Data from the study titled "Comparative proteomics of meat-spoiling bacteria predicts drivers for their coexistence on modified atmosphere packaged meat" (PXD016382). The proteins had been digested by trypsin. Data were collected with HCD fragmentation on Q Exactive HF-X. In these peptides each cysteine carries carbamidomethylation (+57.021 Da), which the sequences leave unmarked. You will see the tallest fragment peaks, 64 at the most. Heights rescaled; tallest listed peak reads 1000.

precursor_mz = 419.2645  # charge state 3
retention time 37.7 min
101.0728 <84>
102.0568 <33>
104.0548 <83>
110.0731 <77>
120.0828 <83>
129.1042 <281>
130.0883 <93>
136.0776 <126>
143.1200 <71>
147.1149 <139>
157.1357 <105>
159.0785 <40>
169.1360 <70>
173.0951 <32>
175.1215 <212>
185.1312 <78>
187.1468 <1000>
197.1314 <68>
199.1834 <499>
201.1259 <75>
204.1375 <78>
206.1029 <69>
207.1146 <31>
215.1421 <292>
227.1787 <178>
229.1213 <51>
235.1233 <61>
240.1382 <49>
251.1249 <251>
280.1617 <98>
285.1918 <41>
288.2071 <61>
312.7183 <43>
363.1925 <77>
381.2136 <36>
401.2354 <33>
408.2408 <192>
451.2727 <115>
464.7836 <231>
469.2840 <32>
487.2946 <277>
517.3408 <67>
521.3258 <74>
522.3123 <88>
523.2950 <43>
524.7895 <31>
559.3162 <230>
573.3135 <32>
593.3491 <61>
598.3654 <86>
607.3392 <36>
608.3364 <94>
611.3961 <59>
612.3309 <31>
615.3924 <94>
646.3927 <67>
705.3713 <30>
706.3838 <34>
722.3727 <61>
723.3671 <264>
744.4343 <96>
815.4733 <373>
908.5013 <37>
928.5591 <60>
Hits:
1. TLIIAEKPSVGK (prob. 99%)
PTMs: none
Monoisotopic mass: 1254.7547 Da
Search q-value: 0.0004
Order not shown by the fragments: T1-L2, P8-V10
Explained peaks: 102.0568 imm E | 129.1042 y(1)-H2O | 130.0883 y(1)-NH3 | 147.1149 y(1) | 157.1357 int IA-CO | 185.1312 int IA | 187.1468 a(2) | 197.1314 b(2)-H2O | 199.1834 int LI-CO | 204.1375 y(2) | 215.1421 b(2) | 227.1787 int LI | 408.2408 y(8)++ | 464.7836 y(9)++ | 469.2840 y(5)-H2O | 487.2946 y(5) | 521.3258 y(10)++ | 598.3654 y(6)-NH3 | 615.3924 y(6) | 744.4343 y(7) | 815.4733 y(8) | 928.5591 y(9)